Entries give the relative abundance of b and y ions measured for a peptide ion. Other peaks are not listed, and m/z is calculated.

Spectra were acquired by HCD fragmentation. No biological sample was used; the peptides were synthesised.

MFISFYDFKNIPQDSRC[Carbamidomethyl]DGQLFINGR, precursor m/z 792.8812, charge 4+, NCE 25
[175.12,8] = y1
[230.14,9] = y4 2+
[232.14,8] = y2
[279.12,1000] = b2
[303.67,24] = y5 2+
[346.18,44] = y3
[360.21,26] = y6 2+
[392.20,217] = b3
[459.27,101] = y4
[479.23,79] = b4
[588.28,369] = y15 3+
[590.28,15] = b9 2+
[590.28,15] = y10 2+
[606.34,134] = y5
[625.98,15] = y16 3+
[626.30,40] = b5
[647.30,72] = b10 2+
[703.84,46] = b11 2+
[706.69,18] = y18 3+
[711.85,168] = y12 2+
[719.42,42] = y6
[755.71,94] = y19 3+
[769.36,41] = y13 2+
[789.36,41] = b6
[794.05,107] = y20 3+
[817.37,19] = b20 3+
[833.39,57] = y14 2+
[847.48,6] = y7
[848.41,293] = y21 3+
[873.91,20] = b14 2+
[881.92,962] = y15 2+
[897.43,251] = y22 3+
[904.50,30] = y8
[926.44,780] = y23 3+
[938.46,29] = y16 2+
[964.14,695] = y24 3+
[995.48,61] = b16 2+
[995.48,61] = y17 2+
[1013.16,171] = y25 3+
[1051.46,12] = b8
[1059.53,17] = y18 2+
[1133.06,15] = y19 2+
[1179.55,18] = b9
[1179.56,18] = y10
[1190.58,7] = y20 2+
[1225.55,31] = b20 2+
[1272.11,6] = y21 2+
[1282.09,12] = b21 2+
[1293.60,70] = b10
[1355.63,8] = b22 2+
[1406.68,50] = b11

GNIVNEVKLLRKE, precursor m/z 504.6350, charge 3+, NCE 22
[148.06,8] = y1
[172.07,464] = b2
[273.17,2] = y4 2+
[276.16,6] = y2
[285.16,193] = b3
[329.72,7] = y5 2+
[384.22,24] = b4
[393.76,15] = y6 2+
[432.26,8] = y3
[443.30,34] = y7 2+
[484.28,4] = b9 2+
[498.27,3] = b5
[507.82,27] = y8 2+
[545.34,10] = y4
[564.84,581] = y9 2+
[614.37,1000] = y10 2+
[618.87,1] = b11 2+
[627.31,2] = b6
[658.42,12] = y5
[670.92,519] = y11 2+
[682.92,6] = b12 2+
[726.38,2] = b7
[786.52,5] = y6
[885.59,2] = y7

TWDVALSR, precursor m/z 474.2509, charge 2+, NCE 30
[175.12,38] = y1
[262.15,27] = y2
[288.13,194] = b2
[375.24,57] = y3
[403.16,122] = b3
[423.73,7] = y7 2+
[446.27,223] = y4
[502.23,3] = b4
[545.34,243] = y5
[660.37,1000] = y6
[846.45,45] = y7

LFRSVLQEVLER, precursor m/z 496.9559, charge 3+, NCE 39
[175.12,767] = y1
[261.16,90] = b2
[304.16,336] = y2
[417.25,1000] = y3
[487.28,72] = b8 2+
[504.29,252] = b4
[516.31,799] = y4
[603.36,861] = b5
[614.85,69] = y10 2+
[645.36,965] = y5
[716.45,576] = b6
[773.42,352] = y6
[844.50,229] = b7
[886.50,60] = y7
[973.55,158] = b8

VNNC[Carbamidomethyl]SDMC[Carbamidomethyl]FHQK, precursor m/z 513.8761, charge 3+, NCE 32
[147.11,652] = y1
[214.12,540] = b2
[275.17,702] = y2
[360.17,123] = y5 2+
[412.23,673] = y3
[425.69,300] = y6 2+
[526.72,252] = y8 2+
[559.30,647] = y4
[606.73,713] = y9 2+
[663.75,619] = y10 2+
[690.25,109] = b6
[719.33,991] = y5
[720.78,539] = y11 2+
[850.37,713] = y6
[965.40,553] = y7
[1052.43,1000] = y8
[1212.46,265] = y9

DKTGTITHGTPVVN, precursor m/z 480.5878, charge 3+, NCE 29
[133.06,1000] = y1
[232.13,176] = y2
[244.13,82] = b2
[345.18,46] = b3
[456.23,45] = b9 2+
[506.76,343] = b10 2+
[555.28,159] = b11 2+
[604.82,338] = b12 2+
[616.33,23] = b6
[654.35,44] = b13 2+
[854.44,34] = b8
[911.46,23] = b9
[937.51,34] = y9
[1012.51,154] = b10
[1208.63,55] = b12

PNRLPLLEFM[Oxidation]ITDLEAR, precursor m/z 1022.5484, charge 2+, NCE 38
[175.12,525] = y1
[212.10,147] = b2
[246.16,864] = y2
[368.20,647] = b3
[467.28,43] = b8 2+
[481.29,152] = b4
[488.28,1000] = y4
[540.81,40] = b9 2+
[603.31,56] = y5
[614.33,76] = b10 2+
[691.42,75] = b6
[704.36,62] = y6
[804.51,78] = b7
[817.44,44] = y7
[933.55,261] = b8

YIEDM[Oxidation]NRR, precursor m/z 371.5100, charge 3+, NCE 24
[175.12,161] = y1
[277.15,66] = b2
[296.65,252] = y4 2+
[354.17,220] = y5 2+
[418.69,1000] = y6 2+
[475.23,382] = y7 2+

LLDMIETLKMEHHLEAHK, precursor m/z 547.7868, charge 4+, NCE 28
[147.11,227] = y1
[227.18,334] = b2
[342.20,94] = b3
[355.21,42] = y3
[367.70,129] = y6 2+
[436.23,48] = y7 2+
[484.25,47] = y4
[566.27,51] = y9 2+
[572.63,167] = y14 3+
[597.34,133] = y5
[616.31,204] = y15 3+
[630.32,104] = y10 2+
[654.66,1000] = y16 3+
[659.34,35] = b11 2+
[686.86,33] = y11 2+
[692.35,359] = y17 3+
[734.39,92] = y6
[737.39,280] = y12 2+
[801.91,443] = y13 2+
[858.45,368] = y14 2+
[981.48,44] = y16 2+

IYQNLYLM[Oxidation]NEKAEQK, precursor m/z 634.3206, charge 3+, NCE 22
[147.11,20] = y1
[275.17,38] = y2
[277.15,278] = b2
[302.18,5] = y5 2+
[404.21,8] = y3
[405.21,95] = b3
[423.72,9] = y7 2+
[475.25,10] = y4
[497.24,45] = y8 2+
[519.26,45] = b4
[553.78,110] = y9 2+
[632.34,50] = b5
[635.31,418] = y10 2+
[691.85,131] = y11 2+
[732.39,5] = y6
[748.87,505] = y12 2+
[749.37,366] = b12 2+
[795.40,24] = b6
[812.90,1000] = y13 2+
[813.90,273] = b13 2+
[846.43,12] = y7
[877.92,7] = b14 2+
[894.44,361] = y14 2+
[908.49,5] = b7
[993.47,10] = y8
[1106.55,11] = y9
[1269.61,9] = y10

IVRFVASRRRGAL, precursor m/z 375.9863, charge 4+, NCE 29
[132.10,37] = y1
[213.16,12] = b2
[308.20,7] = b5 2+
[364.74,7] = y6 2+
[369.26,9] = b3
[378.23,8] = y10 3+
[408.25,11] = y7 2+
[416.26,24] = y4
[430.26,84] = y11 3+
[443.77,58] = y8 2+
[457.28,102] = b12 3+
[463.28,1000] = y12 3+
[566.84,37] = y10 2+